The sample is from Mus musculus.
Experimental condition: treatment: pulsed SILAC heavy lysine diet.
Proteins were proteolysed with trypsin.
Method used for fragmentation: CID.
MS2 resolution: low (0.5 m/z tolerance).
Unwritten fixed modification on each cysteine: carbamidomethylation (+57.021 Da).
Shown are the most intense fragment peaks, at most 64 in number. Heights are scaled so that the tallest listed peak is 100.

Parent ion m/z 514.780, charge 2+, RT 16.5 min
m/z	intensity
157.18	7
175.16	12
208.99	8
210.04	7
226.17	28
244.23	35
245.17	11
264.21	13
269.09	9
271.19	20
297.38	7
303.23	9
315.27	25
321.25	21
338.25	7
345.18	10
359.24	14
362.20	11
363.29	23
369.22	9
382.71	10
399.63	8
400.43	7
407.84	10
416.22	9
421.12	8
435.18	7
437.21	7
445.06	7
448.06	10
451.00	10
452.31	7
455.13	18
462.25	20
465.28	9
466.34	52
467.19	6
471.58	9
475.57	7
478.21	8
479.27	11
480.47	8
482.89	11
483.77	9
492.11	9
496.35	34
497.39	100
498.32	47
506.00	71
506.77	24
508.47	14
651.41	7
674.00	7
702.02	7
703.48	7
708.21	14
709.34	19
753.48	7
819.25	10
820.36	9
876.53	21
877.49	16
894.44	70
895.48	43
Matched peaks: y(3) +QGK(+6.02) = 338.25 | y(4) +N = 452.31 | y(6) +AQ = 651.41 | y(7) +G = 708.21 | y(9) +GE = 894.44 | b(3) +K(+6.02)GE = 321.25 | b(9) = 876.53 | y(4)-17 = 435.18 | b(2)-17 = 175.16 | b(3)-18 = 303.23 | precursor-18^2 = 506.00 | y(9) 13C = 895.48
Shortlist:
1. K(+6.02)GEGAQNQGK(+6.02) (99%)
Mods: a heavy SILAC label on K1 and a heavy SILAC label on K10; Chemical formula: C28[13C]12H69N15O16; Calculated mass: 1027.5449 Da; Bonds covered: 6 of 9; Source protein: Ribosome-binding protein 1 (Rrbp1, Q99PL5); Observed mass: 1027.545 Da; Order not fixed by the main ion series: G2-E3, A5-Q6, Q8-G9